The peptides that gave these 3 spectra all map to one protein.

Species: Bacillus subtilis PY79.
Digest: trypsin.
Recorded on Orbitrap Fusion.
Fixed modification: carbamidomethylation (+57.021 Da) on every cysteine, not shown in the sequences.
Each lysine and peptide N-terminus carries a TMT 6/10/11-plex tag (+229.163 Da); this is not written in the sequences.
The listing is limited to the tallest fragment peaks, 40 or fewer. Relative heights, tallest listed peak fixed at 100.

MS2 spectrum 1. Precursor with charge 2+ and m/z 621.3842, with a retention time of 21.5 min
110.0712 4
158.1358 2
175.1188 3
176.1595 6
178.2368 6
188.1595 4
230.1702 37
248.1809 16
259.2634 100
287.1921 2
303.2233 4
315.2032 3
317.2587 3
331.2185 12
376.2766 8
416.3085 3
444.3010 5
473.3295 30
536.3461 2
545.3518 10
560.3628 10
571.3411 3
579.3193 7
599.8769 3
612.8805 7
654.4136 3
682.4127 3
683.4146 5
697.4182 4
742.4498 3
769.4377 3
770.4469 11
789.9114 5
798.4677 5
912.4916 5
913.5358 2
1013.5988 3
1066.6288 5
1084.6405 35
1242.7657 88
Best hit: TITHSPK, very high, 99%
Identified fragments:
110.0712,immonium H
230.1702,intact tag
303.2233,a1
331.2185,b1
376.2766,y1
416.3085,a2
444.3010,b2
473.3295,y2
545.3518,b3
560.3628,y3
612.8805,precursor-NH3^2
654.4136,a4
682.4127,b4
697.4182,y4
769.4377,b5
798.4677,y5

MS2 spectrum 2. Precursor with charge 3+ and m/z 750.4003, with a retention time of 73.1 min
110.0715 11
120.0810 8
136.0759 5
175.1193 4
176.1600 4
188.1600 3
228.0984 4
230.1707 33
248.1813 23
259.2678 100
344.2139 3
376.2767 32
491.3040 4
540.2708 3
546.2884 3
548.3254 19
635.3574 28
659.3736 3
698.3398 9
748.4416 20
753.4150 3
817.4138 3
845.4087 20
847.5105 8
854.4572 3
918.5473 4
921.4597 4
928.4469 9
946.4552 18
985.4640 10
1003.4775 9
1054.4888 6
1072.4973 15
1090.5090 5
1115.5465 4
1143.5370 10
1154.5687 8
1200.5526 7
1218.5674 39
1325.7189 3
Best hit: YM(ox)TGFTGSAGLAVISGDK, very high, 99%
Identified fragments:
120.0810,immonium F
136.0759,immonium Y
230.1707,intact tag
376.2767,y1
491.3040,y2
540.2708,b2
548.3254,y3
635.3574,y4
698.3398,b4
748.4416,y5
817.4138,a5
845.4087,b5
847.5105,y6
918.5473,y7
928.4469,b6-H2O
946.4552,b6
985.4640,b7-H2O
1003.4775,b7
1072.4973,b8-H2O
1090.5090,b8
1143.5370,b9-H2O
1154.5687,b10-CH4SO
1200.5526,b10-H2O
1218.5674,b10

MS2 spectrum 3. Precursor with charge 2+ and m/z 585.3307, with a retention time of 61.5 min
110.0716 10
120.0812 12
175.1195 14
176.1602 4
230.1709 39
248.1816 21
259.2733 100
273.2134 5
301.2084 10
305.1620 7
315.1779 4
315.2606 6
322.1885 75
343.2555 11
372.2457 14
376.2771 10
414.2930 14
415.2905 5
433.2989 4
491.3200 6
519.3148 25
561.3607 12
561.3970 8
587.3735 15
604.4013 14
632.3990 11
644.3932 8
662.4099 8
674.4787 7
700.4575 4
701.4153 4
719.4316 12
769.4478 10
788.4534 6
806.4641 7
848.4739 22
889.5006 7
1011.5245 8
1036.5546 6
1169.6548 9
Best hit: AAFITDFR, very high, 99%
Identified fragments:
120.0812,immonium F
175.1195,y1
230.1709,intact tag
273.2134,a1
301.2084,b1
305.1620,y2-NH3
322.1885,y2
372.2457,b2
491.3200,a3
519.3148,b3
604.4013,a4
632.3990,b4
848.4739,b6
1169.6548,precursor

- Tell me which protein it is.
  Uncharacterized peptidase YqhT (yqhT, P54518).

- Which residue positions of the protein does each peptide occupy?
  YMTGFTGSAGLAVISGDK (28-45), AAFITDFR (46-53), TITHSPK (342-348).

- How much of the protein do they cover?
  Out of 353 residues, 33; that is 9%.